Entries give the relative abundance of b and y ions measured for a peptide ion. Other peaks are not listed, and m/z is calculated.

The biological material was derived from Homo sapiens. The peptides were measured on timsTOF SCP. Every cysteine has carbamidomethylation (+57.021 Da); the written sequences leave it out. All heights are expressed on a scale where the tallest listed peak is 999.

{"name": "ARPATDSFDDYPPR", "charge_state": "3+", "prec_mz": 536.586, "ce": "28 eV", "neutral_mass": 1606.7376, "data": [[369.2245, 881, "y3"], [497.2831, 999, "b5"], [532.2878, 725, "y4"], [612.3100, 304, "b6"], [647.3148, 754, "y5"], [699.3420, 676, "b7"], [762.3417, 666, "y6"], [909.4101, 215, "y7"], [1076.4644, 578, "b10"]]}

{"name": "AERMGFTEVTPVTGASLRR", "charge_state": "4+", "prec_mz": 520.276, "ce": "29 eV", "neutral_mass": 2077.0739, "data": [[380.7249, 490, "y7++"], [397.1867, 107, "b7++"], [430.2591, 450, "y8++"], [478.7854, 999, "y9++"], [529.3093, 651, "y10++"], [531.3362, 281, "y4"], [545.2501, 455, "b5"], [692.3185, 384, "b6"], [922.4088, 263, "b8"], [1021.4772, 343, "b9"]]}

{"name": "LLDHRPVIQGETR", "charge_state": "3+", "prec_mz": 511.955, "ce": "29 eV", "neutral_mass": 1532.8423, "data": [[276.1666, 491, "y2"], [416.2454, 586, "b7++"], [462.2307, 999, "y4"], [472.7874, 703, "b8++"], [479.2613, 285, "b4"], [528.3015, 547, "y9++"], [565.3275, 452, "b10++"], [590.2892, 402, "y5"], [596.8309, 592, "y10++"], [654.3444, 642, "y11++"], [703.3734, 474, "y6"], [710.8864, 770, "y12++"], [732.4152, 675, "b6"], [899.4945, 536, "y8"]]}

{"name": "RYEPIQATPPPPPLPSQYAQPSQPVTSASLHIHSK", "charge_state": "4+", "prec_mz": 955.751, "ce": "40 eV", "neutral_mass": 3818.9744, "data": [[480.2509, 999, "b8++"], [546.2671, 366, "b4"], [659.3511, 496, "b5"], [787.4097, 307, "b6"], [794.9257, 588, "y15++"], [858.4468, 516, "b7"], [959.4945, 320, "b8"], [1153.6000, 490, "b10"], [1285.6718, 614, "y24++"]]}

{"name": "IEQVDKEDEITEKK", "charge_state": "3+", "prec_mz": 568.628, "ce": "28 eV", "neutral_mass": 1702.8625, "data": [[243.1339, 335, "b2"], [253.1527, 329, "y4++"], [275.2078, 205, "y2"], [309.6947, 28, "y5++"], [371.1925, 376, "b3"], [374.2160, 362, "y6++"], [404.2504, 255, "y3"], [421.7163, 332, "b7++"], [431.7295, 288, "y7++"], [470.2609, 213, "b4"], [479.2298, 365, "b8++"], [496.2508, 371, "y8++"], [505.2980, 634, "y4"], [543.7511, 221, "b9++"], [560.2982, 365, "y9++"], [585.2878, 310, "b5"], [600.2932, 318, "b10++"], [617.8117, 357, "y10++"], [618.3821, 280, "y5"], [667.3459, 659, "y11++"], [713.3828, 280, "b6"], [715.3383, 244, "b12++"], [731.3752, 999, "y12++"], [747.4247, 255, "y6"], [779.3857, 390, "b13++"], [795.8965, 969, "y13++"], [862.4517, 188, "y7"], [957.4524, 241, "b8"], [991.4942, 158, "y8"], [1086.4950, 210, "b9"], [1119.5892, 219, "y9"], [1199.5790, 213, "b10"], [1234.6161, 138, "y10"], [1333.6846, 205, "y11"]]}

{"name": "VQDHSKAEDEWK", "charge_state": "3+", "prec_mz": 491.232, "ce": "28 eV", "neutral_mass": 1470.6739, "data": [[333.1921, 525, "y2"], [462.2347, 429, "y3"], [565.2673, 999, "y9++"], [567.2521, 614, "b5"], [577.2617, 651, "y4"], [622.7808, 851, "y10++"], [686.8101, 637, "y11++"], [706.3043, 770, "y5"], [777.3414, 326, "y6"], [905.4363, 163, "y7"], [992.4683, 599, "y8"]]}

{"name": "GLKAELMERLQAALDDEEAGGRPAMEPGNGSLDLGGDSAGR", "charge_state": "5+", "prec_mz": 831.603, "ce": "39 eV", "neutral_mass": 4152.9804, "data": [[499.2875, 345, "b5"], [505.2365, 375, "y5"], [562.2580, 668, "y6"], [619.2794, 999, "y7"], [732.3635, 735, "y8"], [960.4745, 360, "y10"], [1275.5924, 397, "y14"]]}

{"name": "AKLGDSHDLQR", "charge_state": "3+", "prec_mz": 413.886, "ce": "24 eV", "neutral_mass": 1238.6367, "data": [[303.1775, 307, "y2"], [378.1934, 541, "y6++"], [416.2616, 363, "y3"], [435.7068, 815, "y7++"], [464.2176, 999, "y8++"], [485.2718, 636, "b5"], [520.7596, 603, "y9++"], [531.2885, 430, "y4"], [668.3475, 776, "y5"], [755.3795, 396, "y6"], [927.4279, 368, "y8"], [937.4738, 285, "b9"]]}

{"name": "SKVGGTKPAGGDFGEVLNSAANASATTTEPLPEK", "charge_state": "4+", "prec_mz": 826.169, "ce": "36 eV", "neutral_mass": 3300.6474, "data": [[373.2082, 727, "y3"], [528.2776, 874, "b12++"], [583.3450, 485, "y5"], [601.8118, 66, "b13++"], [744.3781, 999, "b16++"], [800.9201, 536, "b17++"], [813.4352, 764, "y7"], [857.9416, 713, "b18++"], [914.4829, 448, "y8"], [972.4947, 500, "b21++"], [1015.5306, 588, "y9"], [1086.5677, 595, "y10"]]}

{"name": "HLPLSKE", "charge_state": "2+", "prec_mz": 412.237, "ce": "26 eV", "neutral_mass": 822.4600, "data": [[251.1503, 999, "b2"], [276.1554, 316, "y2"], [363.1874, 416, "y3"], [461.2871, 400, "b4"], [476.2715, 516, "y4"], [548.3191, 460, "b5"], [573.3243, 260, "y5"], [686.4083, 160, "y6"]]}